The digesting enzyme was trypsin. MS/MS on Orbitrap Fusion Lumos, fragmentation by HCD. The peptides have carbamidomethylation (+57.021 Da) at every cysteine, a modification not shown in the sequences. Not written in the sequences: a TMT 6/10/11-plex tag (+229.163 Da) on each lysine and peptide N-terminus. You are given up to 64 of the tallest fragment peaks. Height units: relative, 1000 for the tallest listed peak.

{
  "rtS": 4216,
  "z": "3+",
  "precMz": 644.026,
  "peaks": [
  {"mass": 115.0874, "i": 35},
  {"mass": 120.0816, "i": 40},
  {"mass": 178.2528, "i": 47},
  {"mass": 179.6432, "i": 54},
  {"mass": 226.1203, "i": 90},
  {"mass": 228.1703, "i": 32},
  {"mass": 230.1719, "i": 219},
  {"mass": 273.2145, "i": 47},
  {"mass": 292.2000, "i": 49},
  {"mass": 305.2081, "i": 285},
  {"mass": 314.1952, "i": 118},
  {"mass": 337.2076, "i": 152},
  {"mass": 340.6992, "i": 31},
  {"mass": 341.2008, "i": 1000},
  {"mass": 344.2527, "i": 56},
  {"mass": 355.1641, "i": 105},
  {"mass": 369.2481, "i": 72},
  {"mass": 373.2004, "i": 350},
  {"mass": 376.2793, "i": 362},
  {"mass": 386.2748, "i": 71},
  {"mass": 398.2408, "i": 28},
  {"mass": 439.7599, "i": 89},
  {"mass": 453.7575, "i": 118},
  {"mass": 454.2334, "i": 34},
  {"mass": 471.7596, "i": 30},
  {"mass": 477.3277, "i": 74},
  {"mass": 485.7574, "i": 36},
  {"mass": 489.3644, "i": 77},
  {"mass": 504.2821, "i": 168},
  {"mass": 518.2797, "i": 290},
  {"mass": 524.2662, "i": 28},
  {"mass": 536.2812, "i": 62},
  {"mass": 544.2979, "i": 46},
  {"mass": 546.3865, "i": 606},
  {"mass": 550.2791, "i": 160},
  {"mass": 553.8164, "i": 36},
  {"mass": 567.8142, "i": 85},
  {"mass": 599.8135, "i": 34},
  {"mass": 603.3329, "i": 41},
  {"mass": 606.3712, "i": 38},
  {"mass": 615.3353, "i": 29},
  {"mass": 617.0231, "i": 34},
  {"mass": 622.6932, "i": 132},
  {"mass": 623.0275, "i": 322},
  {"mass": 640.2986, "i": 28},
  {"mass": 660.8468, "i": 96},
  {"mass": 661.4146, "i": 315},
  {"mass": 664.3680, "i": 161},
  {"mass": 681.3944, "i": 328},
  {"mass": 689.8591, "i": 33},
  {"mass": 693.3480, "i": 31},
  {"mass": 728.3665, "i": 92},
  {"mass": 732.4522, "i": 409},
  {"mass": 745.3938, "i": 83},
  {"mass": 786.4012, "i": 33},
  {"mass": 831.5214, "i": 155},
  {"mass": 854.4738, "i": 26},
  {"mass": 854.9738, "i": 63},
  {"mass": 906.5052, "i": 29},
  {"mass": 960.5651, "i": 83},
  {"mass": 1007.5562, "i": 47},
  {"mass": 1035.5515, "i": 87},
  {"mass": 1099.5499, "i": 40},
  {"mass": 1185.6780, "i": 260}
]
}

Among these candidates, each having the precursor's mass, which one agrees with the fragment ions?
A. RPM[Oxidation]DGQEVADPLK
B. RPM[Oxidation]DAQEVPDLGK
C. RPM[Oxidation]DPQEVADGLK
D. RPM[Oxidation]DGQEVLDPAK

Answer: C

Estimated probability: 99%
Labelled peaks: y1 = 376.28, y2 = 489.36, y3 = 546.39, y4 = 661.41, y5 = 732.45, y6 = 831.52, y7 = 960.57, y9 = 1185.68, b1 = 386.27, b4 = 745.39, b4^2 = 373.20, b6^2 = 485.76, b7 = 1099.55, b7^2 = 550.28, b8^2 = 599.81, b4-CH4SO = 681.39, b4-NH3 = 728.37, b6-CH4SO = 906.51, b7-CH4SO = 1035.55, precursor-CH4SO^3 = 622.69, int PQE = 355.16, int PQEV = 454.23, int PQEVAD = 640.30, intact tag = 230.17